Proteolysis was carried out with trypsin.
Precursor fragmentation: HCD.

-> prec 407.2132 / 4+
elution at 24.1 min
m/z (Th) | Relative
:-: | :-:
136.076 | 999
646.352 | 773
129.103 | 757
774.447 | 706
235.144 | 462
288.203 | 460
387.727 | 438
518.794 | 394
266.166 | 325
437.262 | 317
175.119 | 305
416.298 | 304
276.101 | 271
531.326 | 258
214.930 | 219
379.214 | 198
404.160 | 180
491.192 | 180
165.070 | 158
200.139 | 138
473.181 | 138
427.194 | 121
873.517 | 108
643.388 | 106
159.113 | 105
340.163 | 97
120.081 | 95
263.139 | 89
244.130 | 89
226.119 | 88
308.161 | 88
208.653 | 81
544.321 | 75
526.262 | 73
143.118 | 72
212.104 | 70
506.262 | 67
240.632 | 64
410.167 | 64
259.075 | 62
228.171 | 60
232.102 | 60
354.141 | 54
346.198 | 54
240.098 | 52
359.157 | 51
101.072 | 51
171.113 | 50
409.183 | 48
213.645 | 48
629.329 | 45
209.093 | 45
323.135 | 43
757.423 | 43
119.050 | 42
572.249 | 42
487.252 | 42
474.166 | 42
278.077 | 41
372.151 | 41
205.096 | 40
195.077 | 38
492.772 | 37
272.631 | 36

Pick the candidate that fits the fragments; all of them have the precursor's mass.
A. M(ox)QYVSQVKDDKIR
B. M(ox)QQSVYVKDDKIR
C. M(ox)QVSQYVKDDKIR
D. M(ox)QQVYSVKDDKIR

B
The counts of b and y ions that match are 12 for A, 16 for B, 14 for C and 13 for D.

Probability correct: 99%
Matched peaks: imm. Y 136.076 | y5 646.352 | y6 774.447 | internal VY-CO 235.144 | y2 288.203 | y6^2 387.727 | y8^2 518.794 | y4^2 266.166 | y7^2 437.262 | y1 175.119 | y3 416.298 | b2 276.101 | y4 531.326 | b3 404.160 | b4 491.192 | y3-NH3^2 200.139 | b4-H2O 473.181 | b4-CH4SO 427.194 | y7 873.517 | b3-CH4SO 340.163 | internal VY 263.139 | internal KD 244.130 | y3^2 208.653 | b5-CH4SO 526.262 | b2-CH4SO 212.104 | internal YVKD 506.262 | b2-NH3 259.075 | internal VK 228.171 | y8^3 346.198 | internal KDD 359.157 | imm. Q 101.072 | y5-NH3 629.329 | y6-NH3 757.423 | b5-H2O 572.249 | internal KDDK 487.252 | b4-NH3 474.166